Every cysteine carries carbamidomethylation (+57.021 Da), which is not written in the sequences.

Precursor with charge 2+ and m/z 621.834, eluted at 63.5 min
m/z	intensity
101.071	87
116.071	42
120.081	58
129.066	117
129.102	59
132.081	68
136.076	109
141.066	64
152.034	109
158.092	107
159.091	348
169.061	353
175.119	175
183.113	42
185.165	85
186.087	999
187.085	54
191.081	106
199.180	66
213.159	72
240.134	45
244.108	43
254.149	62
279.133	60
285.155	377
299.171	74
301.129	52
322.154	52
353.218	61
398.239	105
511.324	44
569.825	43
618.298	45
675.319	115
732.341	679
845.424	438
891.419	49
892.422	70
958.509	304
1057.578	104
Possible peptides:
#1 GQVLLGGWQER [99%]
Chemical formula: C55H87N17O16
Matched intensity: 76%
Bond coverage: 7 of 10
Observed mass: 1241.653 Da
Assignments: 101.071 -> imm Q, 158.092 -> a2, 159.091 -> imm W, 169.061 -> b2-NH3, 175.119 -> y1, 185.165 -> internal VL-CO, 186.087 -> b2, 213.159 -> internal VL, 244.108 -> internal GW, 285.155 -> b3, 301.129 -> internal GGW, 398.239 -> b4, 511.324 -> b5, 618.298 -> y4, 675.319 -> y5, 732.341 -> y6, 845.424 -> y7, 958.509 -> y8, 1057.578 -> y9

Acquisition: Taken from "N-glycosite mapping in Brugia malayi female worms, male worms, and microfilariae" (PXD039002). Derived from Brugia malayi. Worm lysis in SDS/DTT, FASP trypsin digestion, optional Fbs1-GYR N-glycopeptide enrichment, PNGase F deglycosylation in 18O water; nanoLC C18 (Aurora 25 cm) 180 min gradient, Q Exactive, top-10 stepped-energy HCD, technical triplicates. The sample: material: microfilariae; time: microfilariae; treatment: PNGase F deglycosylation in 18O water; extract: total tryptic peptides (no enrichment). Digestion of the proteins employed trypsin. The spectra come from Q Exactive, and fragmentation was by HCD.